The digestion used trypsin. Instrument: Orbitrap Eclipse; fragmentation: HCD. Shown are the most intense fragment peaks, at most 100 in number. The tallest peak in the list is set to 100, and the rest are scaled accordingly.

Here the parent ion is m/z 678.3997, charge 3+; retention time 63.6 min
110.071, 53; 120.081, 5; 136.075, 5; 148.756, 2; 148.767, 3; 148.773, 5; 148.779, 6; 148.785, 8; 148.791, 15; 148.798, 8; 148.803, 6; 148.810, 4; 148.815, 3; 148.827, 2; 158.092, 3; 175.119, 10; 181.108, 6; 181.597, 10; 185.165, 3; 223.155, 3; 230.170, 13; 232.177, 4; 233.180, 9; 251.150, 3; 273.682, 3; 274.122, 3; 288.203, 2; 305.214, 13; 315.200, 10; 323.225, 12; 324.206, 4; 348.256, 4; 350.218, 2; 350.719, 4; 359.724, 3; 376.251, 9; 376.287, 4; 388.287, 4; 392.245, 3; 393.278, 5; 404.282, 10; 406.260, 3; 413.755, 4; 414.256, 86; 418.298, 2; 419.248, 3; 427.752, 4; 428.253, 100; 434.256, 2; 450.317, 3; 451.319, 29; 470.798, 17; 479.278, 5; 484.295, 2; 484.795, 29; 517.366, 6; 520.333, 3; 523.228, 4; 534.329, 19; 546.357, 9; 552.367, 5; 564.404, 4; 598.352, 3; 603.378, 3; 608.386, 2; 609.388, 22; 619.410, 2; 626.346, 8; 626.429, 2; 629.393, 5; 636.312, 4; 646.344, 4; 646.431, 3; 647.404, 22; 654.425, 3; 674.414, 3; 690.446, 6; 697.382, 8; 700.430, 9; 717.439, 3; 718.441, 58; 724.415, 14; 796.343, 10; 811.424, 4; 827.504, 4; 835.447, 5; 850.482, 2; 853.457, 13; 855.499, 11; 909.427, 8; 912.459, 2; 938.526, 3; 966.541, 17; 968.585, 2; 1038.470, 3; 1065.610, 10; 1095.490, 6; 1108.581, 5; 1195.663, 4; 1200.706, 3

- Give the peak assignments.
  451.319 (y1); 552.367 (y2); 609.388 (y3); 724.415 (y4); 853.457 (y5); 966.541 (y6); 1065.610 (y7); 376.251 (b1); 546.357 (b2); 273.682 (b2^2); 647.404 (b3); 324.206 (b3^2); 718.441 (b4); 359.724 (b4^2); 855.499 (b5); 428.253 (b5^2); 968.585 (b6); 484.795 (b6^2); 534.329 (b7^2); 835.447 (y5-H2O); 629.393 (b3-H2O); 315.200 (b3-H2O^2); 700.430 (b4-H2O); 350.719 (b4-H2O^2); 419.248 (b5-H2O^2); 348.256 (a1); 619.410 (a3); 690.446 (a4); 827.504 (a5); 223.155 (internal HI-CO); 251.150 (internal HI); 350.218 (internal HIV); 110.071 (Imm-H); 305.214 (whole tag)

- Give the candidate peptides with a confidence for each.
  [+304.2071]-AK[+42.0106]TAHIVLEDGTK[+304.2071], 90%

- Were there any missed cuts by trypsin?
  No site was missed.